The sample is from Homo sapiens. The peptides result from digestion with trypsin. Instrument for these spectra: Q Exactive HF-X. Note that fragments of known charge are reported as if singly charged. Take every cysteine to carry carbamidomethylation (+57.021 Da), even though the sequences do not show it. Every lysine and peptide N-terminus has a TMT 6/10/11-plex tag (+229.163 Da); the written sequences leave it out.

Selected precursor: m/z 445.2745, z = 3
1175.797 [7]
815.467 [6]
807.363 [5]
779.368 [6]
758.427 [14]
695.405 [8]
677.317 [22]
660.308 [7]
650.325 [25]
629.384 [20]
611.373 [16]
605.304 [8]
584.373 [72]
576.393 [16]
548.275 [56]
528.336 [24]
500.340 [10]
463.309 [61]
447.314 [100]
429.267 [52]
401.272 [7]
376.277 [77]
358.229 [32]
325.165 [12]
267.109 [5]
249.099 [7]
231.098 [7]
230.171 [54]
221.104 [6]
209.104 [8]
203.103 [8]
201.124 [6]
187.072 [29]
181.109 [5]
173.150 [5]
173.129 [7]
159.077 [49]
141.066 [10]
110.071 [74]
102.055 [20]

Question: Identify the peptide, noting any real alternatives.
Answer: QAVTELSK (99%)

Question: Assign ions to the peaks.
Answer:
ion	m/z
E immonium	102.055
cleaved tag	230.171
b1	358.229
y1	376.277
a2	401.272
b2	429.267
y2	463.309
a3	500.340
b3	528.336
y3	576.393
b4-H2O	611.373
b4	629.384
b5	758.427

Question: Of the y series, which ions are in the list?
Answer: y1, y2 and y3.